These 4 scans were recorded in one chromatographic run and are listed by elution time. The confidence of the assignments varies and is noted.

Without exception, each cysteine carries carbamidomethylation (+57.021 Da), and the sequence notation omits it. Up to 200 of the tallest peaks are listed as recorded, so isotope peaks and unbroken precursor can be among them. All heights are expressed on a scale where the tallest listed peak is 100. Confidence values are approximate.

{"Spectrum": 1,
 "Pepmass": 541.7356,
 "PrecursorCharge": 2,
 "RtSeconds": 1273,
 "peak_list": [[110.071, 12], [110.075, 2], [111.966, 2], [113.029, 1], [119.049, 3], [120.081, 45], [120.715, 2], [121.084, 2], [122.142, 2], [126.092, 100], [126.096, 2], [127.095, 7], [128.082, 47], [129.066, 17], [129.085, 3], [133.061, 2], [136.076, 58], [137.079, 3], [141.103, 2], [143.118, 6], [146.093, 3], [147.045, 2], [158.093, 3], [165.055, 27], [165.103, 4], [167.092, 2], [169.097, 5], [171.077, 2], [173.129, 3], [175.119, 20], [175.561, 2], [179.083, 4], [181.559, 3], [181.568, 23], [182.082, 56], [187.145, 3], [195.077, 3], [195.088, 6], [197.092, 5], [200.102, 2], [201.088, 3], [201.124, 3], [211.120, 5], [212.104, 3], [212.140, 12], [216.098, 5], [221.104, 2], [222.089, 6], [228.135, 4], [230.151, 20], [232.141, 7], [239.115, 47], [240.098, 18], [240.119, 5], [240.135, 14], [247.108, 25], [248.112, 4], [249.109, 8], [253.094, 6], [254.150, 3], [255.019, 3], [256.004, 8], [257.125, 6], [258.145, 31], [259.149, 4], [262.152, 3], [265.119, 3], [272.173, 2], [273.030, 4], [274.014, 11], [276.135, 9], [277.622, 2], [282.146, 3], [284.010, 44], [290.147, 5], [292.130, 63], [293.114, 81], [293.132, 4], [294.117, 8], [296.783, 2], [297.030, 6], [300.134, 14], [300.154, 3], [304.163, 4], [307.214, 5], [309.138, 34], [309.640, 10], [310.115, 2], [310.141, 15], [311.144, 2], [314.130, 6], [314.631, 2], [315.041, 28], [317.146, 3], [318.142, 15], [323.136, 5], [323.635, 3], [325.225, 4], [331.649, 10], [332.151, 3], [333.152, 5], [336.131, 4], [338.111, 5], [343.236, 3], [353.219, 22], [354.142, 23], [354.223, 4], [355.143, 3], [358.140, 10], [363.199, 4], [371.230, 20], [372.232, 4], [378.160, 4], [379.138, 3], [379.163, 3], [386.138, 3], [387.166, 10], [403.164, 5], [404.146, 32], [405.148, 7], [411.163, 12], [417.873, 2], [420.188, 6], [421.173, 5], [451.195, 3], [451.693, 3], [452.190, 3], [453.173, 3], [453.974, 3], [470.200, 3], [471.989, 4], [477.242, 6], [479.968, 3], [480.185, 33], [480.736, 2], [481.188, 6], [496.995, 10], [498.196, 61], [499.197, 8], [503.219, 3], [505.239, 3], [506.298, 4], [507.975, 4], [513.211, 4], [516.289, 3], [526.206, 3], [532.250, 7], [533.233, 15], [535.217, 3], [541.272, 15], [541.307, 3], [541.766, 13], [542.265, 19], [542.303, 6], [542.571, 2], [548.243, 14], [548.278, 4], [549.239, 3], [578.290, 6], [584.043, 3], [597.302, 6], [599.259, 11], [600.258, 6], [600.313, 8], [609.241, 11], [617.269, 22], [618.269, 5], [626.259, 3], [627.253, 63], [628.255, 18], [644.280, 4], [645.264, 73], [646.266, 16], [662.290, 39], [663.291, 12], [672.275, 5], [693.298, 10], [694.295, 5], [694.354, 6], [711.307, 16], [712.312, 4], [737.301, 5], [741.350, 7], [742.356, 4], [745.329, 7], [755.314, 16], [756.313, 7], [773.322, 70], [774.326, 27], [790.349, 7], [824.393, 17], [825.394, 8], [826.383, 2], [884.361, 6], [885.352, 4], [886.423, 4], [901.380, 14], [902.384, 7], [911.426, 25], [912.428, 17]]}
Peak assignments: none
First choice: unknown

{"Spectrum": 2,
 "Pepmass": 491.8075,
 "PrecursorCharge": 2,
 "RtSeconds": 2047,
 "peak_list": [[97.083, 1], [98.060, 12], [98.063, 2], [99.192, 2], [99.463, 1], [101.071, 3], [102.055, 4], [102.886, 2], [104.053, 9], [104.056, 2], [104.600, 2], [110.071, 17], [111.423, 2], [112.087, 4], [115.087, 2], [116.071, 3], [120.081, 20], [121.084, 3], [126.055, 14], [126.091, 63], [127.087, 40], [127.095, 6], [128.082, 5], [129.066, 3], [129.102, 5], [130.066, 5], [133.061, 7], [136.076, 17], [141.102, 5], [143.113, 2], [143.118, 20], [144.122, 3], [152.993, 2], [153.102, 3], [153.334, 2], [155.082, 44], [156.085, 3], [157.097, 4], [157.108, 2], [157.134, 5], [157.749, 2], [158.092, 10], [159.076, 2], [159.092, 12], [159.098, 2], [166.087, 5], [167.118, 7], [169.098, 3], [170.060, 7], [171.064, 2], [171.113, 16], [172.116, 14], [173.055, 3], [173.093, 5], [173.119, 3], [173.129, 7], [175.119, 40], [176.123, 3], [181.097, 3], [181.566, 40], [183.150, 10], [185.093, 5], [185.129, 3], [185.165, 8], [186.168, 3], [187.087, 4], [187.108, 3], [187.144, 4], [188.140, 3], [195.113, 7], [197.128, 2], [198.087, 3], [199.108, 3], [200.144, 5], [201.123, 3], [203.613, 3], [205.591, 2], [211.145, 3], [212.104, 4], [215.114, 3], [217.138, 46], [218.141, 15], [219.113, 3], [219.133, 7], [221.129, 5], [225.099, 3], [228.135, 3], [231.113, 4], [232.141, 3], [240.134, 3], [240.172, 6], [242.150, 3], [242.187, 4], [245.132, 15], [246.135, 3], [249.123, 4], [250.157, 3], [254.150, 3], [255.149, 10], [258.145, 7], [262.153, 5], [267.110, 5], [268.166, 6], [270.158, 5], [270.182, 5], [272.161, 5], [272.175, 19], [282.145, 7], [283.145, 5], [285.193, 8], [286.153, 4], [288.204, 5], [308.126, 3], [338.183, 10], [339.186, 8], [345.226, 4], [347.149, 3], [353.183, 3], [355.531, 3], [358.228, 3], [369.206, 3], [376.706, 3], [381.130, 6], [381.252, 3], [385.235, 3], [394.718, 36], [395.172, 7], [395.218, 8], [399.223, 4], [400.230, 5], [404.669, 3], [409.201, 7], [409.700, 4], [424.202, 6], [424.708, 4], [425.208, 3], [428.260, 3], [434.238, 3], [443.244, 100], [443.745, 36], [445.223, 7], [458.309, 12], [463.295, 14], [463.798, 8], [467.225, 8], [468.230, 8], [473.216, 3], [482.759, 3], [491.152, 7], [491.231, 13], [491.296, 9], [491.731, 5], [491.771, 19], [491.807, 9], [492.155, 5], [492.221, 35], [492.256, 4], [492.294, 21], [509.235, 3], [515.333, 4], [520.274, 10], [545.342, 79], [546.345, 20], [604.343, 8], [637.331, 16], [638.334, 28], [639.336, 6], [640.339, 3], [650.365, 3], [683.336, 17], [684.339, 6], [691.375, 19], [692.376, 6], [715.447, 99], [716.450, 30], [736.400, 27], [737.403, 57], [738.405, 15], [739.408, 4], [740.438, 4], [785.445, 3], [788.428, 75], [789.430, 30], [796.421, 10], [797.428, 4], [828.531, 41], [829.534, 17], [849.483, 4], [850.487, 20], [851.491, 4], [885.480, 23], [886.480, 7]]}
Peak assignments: none
First choice: unknown

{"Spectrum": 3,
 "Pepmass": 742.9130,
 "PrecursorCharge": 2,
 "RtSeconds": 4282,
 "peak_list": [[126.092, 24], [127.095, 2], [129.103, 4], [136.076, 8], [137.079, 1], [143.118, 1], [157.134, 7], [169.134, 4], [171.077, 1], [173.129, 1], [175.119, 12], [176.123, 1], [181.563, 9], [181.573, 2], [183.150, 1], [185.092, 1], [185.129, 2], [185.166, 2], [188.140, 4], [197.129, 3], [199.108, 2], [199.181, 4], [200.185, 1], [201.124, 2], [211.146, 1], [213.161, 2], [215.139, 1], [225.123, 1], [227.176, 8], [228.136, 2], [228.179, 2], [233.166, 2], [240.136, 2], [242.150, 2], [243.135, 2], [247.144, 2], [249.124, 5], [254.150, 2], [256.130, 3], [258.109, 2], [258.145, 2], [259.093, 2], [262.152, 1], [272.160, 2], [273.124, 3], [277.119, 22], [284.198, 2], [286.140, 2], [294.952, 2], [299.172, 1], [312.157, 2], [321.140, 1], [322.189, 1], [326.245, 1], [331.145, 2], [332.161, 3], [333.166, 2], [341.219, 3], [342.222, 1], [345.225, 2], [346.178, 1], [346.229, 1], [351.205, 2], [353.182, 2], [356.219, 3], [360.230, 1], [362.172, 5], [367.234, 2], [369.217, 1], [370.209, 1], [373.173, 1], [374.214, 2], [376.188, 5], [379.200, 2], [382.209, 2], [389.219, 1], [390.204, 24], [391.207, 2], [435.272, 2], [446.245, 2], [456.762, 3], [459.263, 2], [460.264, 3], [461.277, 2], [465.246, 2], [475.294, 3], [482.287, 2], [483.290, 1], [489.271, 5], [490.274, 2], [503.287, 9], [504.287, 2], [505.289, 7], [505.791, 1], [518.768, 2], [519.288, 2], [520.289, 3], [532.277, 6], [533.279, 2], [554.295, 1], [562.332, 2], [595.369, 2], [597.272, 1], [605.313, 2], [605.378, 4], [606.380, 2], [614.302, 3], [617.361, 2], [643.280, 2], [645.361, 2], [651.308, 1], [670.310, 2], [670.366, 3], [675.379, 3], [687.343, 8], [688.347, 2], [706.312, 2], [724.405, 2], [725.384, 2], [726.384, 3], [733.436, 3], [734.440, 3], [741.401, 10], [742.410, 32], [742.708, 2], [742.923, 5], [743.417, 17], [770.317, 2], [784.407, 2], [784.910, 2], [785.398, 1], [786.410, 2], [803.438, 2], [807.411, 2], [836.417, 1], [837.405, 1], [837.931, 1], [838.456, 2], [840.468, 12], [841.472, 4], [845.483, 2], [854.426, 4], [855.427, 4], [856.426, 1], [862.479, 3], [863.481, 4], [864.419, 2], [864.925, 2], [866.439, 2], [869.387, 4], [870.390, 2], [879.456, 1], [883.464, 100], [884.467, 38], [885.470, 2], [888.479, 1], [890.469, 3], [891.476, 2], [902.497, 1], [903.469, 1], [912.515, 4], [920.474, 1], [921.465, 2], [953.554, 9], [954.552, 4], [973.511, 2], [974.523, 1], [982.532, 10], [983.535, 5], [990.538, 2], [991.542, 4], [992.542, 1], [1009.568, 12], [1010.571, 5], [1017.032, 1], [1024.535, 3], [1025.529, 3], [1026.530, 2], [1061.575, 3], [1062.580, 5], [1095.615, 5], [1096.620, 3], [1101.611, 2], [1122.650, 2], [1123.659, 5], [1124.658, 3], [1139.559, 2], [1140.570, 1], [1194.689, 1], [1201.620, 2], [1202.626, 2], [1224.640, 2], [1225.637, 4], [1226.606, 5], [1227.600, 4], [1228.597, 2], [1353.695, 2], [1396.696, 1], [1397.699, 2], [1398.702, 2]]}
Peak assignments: 175.119 = y1 +R; 374.214 = y3 +AQ; 687.343 = y6 +PSE; 786.410 = y7 +V; 883.464 = y8 +P; 982.532 = y9 +V; 1095.615 = y10 +L; 277.119 = b2 +FE; 390.204 = b3 +I; 503.287 = b4 +L; 670.310 = y6-NH3; 866.439 = y8-NH3; 249.124 = a2; 475.294 = a4; 326.245 = internal-ILV; 356.219 = internal-EIL; 176.123 = y1 M+1; 391.207 = b3 M+1; 504.287 = b4 M+1; 688.347 = y6 M+1; 884.467 = y8 M+1; 885.470 = y8 M+2; 983.535 = y9 M+1; 1096.620 = y10 M+1
First choice: FEILVPVPSEAQR (0.98)
Error: +5.4 ppm; Share of listed intensity explained: 33%; Bond coverage: 8 of 12; Residues the ladder does not order: F1-E2, P8-E10, A11-Q12

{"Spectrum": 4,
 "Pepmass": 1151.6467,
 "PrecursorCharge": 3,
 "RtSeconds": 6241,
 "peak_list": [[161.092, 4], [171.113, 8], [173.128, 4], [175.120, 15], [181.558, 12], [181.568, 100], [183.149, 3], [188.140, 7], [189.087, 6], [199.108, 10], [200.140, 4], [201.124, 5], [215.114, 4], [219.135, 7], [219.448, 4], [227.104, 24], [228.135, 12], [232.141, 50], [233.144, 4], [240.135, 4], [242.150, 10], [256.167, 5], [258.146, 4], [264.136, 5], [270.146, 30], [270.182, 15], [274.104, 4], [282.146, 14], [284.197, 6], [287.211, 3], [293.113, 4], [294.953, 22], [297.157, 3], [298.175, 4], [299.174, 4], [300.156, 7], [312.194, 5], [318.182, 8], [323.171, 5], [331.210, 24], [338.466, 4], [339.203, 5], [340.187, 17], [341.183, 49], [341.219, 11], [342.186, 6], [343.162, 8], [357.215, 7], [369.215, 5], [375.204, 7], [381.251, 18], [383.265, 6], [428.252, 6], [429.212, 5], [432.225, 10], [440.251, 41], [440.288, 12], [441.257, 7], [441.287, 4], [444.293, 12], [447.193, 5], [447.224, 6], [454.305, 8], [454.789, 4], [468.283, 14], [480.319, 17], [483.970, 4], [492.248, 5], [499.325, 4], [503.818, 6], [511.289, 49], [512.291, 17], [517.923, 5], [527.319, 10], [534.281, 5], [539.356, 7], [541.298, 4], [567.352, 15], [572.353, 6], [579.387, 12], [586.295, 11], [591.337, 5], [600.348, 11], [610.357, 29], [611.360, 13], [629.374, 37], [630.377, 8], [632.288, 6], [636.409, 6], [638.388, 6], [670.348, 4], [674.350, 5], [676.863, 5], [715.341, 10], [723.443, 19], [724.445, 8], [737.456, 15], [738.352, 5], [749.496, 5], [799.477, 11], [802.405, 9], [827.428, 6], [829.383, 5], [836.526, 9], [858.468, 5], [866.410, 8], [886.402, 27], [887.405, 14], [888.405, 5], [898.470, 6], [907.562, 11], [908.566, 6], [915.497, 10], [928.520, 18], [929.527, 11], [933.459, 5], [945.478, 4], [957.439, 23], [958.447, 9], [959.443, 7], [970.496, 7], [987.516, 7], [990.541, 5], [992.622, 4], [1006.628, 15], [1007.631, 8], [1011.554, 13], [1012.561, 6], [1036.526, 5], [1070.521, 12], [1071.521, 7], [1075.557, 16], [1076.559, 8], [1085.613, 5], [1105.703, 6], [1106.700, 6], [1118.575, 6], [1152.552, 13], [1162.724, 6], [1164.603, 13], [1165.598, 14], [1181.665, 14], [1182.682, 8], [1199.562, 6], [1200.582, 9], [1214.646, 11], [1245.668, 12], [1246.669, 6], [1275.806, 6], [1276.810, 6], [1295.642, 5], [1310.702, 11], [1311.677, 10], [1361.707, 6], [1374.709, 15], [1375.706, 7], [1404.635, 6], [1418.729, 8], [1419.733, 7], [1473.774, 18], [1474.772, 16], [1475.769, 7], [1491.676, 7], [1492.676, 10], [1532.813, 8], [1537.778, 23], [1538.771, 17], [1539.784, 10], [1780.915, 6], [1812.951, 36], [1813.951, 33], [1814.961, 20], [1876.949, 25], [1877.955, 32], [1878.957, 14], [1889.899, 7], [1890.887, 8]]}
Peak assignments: none
First choice: unidentified

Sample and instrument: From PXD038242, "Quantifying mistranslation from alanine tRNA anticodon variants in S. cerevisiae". Biological source: Saccharomyces cerevisiae. Conditions of this sample: material: cells; medium: medium lacking leucine and uracil. Proteins were cut into peptides with trypsin. Instrument = Orbitrap Eclipse; fragmentation = HCD.